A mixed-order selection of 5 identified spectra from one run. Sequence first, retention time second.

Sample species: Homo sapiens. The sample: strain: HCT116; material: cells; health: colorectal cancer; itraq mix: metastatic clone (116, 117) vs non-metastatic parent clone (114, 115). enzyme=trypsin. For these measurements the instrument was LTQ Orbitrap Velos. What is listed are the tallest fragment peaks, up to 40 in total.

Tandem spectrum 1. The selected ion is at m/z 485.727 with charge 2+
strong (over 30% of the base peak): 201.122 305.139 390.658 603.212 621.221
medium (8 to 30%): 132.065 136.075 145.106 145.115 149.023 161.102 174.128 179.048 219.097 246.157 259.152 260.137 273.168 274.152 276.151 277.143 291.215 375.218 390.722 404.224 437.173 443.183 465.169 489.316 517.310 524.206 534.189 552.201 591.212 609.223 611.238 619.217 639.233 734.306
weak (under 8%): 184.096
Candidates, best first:
- [iTRAQ4plex]-C[Carbamidomethyl]C[Carbamidomethyl]SSLLS	0.90
Peak identities: 621.221: b4-H2O; 305.139: b1; 201.122: y2-H2O; 465.169: b2; 639.233: b4; 534.189: b3-H2O; 611.238: a4; 552.201: b3; 277.143: a1; 734.306: b5-H2O; 437.173: a2; 524.206: a3
Elution time: 39.2 minutes

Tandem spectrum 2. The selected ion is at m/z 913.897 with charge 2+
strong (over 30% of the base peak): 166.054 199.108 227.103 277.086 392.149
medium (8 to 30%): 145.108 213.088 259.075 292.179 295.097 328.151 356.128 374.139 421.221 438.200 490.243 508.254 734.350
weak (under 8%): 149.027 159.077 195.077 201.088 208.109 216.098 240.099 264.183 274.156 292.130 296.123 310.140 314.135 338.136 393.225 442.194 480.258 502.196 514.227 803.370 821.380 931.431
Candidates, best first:
- [iTRAQ4plex]-FESPESQASAEQPEM[Oxidation]	0.99
Peak identities: 392.149: y3; 227.103: int. PE; 277.086: y2-H2O; 166.054: y1; 199.108: int. PE-CO; 508.254: b3; 295.097: y2; 328.151: y3-CH4SO; 490.243: b3-H2O; 734.350: b5; 292.179: b1; 421.221: b2; 374.139: y3-H2O; 502.196: y4-H2O; 803.370: b6-H2O; 314.135: int. ESP; 216.098: int. SQ; 480.258: a3; 442.194: int. PESQ; 296.123: int. ESP-H2O; 821.380: b6; 201.088: int. AE; 264.183: a1; 931.431: b7-H2O; 159.077: int. AS; 393.225: a2
Elution time: 44.2 minutes

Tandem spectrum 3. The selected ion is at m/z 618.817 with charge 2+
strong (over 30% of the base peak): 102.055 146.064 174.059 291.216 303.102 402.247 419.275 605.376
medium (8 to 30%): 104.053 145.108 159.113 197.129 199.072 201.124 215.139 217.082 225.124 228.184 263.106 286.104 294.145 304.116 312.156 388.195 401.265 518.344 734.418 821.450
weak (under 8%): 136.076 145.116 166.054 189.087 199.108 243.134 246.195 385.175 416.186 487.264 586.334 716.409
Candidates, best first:
- [Acetyl]-MELSESVQK[iTRAQ4plex]	0.99
Peak identities: 174.059: b1; 291.216: y1; 303.102: b2; 402.247: y2-NH3; 146.064: a1; 102.055: immonium E; 605.376: y4; 419.275: y2; 401.265: y2-H2O; 518.344: y3; 286.104: int. SES-H2O; 215.139: int. EL-CO; 104.053: immonium M; 217.082: int. SE; 821.450: y6; 225.124: int. EL-H2O; 199.072: int. SE-H2O; 304.116: int. SES; 388.195: a3; 734.418: y5; 201.124: int. LS; 416.186: b3; 716.409: y5-H2O; 189.087: int. SE-CO; 243.134: int. EL
Elution time: 61.2 minutes

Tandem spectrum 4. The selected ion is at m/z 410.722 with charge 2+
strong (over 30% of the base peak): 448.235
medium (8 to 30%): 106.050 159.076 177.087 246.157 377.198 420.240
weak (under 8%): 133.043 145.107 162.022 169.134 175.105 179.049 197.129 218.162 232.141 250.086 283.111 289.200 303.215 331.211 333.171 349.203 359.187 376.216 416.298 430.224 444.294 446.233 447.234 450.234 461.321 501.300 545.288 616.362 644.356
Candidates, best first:
- [iTRAQ4plex]-TMAPVAS	0.99
Peak identities: 448.235: b3; 377.198: b2; 106.050: y1; 420.240: a3; 246.157: b1; 159.076: y2-H2O; 177.087: y2; 218.162: a1; 349.203: a2; 169.134: int. PV-CO; 644.356: b5; 545.288: b4; 616.362: a5; 359.187: b2-H2O; 197.129: int. PV; 430.224: b3-H2O
Elution time: 25.3 minutes

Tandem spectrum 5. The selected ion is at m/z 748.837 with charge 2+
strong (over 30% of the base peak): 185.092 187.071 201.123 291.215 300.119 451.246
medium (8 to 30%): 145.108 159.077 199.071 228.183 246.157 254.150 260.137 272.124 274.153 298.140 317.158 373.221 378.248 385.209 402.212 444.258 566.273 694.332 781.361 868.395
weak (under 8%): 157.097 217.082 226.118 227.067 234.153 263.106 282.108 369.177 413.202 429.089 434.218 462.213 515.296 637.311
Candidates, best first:
- [Acetyl]-AADISESSGADC[Carbamidomethyl]K[iTRAQ4plex]	0.99
Peak identities: 300.119: b3; 451.246: y2; 187.071: int. AD; 185.092: b2; 291.215: y1; 201.123: int. IS; 694.332: y5; 145.108: cleaved tag; 566.273: y3; 159.077: int. AD-CO; 781.361: y6; 272.124: a3; 868.395: y7; 385.209: a4; 199.071: int. SE-H2O; 637.311: y4; 217.082: int. SE; 157.097: a2; 413.202: b4; 282.108: b3-H2O; 434.218: y2-NH3
Elution time: 34.9 minutes